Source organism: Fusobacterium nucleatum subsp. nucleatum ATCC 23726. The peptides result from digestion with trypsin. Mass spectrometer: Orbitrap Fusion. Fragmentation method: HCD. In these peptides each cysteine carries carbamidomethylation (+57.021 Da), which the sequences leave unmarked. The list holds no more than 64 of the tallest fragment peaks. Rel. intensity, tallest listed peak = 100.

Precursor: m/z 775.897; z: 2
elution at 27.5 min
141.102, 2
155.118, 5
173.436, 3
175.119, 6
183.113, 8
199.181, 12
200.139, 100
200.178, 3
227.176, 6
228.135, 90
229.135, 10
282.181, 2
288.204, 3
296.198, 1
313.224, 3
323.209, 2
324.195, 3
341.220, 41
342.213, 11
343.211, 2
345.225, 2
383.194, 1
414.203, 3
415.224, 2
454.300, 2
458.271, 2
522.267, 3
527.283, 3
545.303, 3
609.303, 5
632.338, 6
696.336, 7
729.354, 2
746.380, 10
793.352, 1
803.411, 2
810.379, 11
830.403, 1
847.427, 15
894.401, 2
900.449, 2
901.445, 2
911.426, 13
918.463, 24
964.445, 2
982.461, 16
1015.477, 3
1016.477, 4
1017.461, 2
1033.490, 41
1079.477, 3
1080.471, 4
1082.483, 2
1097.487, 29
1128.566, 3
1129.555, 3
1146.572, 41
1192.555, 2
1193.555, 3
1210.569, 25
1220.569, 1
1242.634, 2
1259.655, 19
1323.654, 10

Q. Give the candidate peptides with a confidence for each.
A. NIIIDATNSSSM[Oxidation]LR - 0.99

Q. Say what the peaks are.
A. y(1) (175.119) | int(II-CO) (199.181) | a(2) (200.139) | int(II) (227.176) | b(2) (228.135) | y(2) (288.204) | a(3) (313.224) | b(3)-H2O (323.209) | b(3)-NH3 (324.195) | b(3) (341.220) | b(4) (454.300) | y(4)-CH4SO (458.271) | y(4) (522.267) | y(5)-CH4SO (545.303) | y(5) (609.303) | y(6)-CH4SO (632.338) | y(6) (696.336) | y(7)-CH4SO (746.380) | y(7)-NH3 (793.352) | y(7) (810.379) | y(8)-CH4SO (847.427) | y(8)-NH3 (894.401) | y(8) (911.426) | y(9)-CH4SO (918.463) | y(9)-H2O (964.445) | y(9) (982.461) | y(10)-CH4SO (1033.490) | y(10)-H2O (1079.477) | y(10)-NH3 (1080.471) | y(10) (1097.487) | y(11)-CH4SO (1146.572) | y(11)-H2O (1192.555) | y(11)-NH3 (1193.555) | y(11) (1210.569) | y(12)-CH4SO (1259.655) | y(12) (1323.654)